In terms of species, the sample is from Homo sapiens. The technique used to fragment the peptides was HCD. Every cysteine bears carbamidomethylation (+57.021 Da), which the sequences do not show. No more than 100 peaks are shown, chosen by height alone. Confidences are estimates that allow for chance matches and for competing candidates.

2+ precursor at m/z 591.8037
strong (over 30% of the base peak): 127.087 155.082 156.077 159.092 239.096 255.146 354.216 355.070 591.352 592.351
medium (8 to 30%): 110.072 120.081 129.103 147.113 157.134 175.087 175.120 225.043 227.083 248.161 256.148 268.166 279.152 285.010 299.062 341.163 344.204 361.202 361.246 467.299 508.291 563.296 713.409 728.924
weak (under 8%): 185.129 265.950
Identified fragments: 156.077 (y1 +H), 255.146 (y2 +V), 354.216 (y3 +V), 467.299 (y4 +L), 713.409 (y6 +M(+15.99)V), 563.296 (y9(2+) +PWE), 155.082 (b2 +GP), 341.163 (b3 +W), 127.087 (a2), 110.072 (imm(H)), 159.092 (imm(W)), 256.148 (y2 iso1)
Putative peptide: GPWEM(+15.99)VLVVH
Assignment confidence: firm, 99%
Precursor mass error: +2.1 ppm
Intensity explained: 52%
Cleavages seen: 8 of 9
Organism: Homo sapiens
Precursor neutral mass: 1181.593 Da